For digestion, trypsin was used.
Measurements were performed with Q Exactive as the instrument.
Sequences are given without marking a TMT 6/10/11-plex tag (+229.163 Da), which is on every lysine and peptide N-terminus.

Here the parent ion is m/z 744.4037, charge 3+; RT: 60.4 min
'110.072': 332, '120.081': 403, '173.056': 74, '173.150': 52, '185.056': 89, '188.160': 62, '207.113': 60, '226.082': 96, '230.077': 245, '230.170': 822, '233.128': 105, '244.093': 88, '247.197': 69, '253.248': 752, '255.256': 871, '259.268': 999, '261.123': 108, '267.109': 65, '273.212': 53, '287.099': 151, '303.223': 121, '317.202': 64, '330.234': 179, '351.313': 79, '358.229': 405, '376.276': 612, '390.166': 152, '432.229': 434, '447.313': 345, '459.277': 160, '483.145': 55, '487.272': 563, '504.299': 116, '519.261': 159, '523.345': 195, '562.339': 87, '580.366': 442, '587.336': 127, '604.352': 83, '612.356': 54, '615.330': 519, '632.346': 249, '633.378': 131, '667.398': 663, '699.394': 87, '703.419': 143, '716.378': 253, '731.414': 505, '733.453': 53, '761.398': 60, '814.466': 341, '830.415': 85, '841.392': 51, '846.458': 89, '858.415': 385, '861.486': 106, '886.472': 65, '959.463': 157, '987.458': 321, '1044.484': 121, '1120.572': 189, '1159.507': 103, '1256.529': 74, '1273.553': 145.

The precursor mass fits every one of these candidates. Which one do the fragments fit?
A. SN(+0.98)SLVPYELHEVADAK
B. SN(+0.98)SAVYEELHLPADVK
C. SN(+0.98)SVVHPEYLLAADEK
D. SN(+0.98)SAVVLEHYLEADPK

A fits best.

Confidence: very high, 99%
Assigned peaks: 110.072 H immonium, 230.170 intact tag, 317.202 b1, 376.276 y1, 390.166 int(PYE), 432.229 b2, 447.313 y2, 519.261 b3, 562.339 y3, 604.352 a4, 632.346 b4, 633.378 y4, 703.419 a5, 731.414 b5, 861.486 y6, 1120.572 b8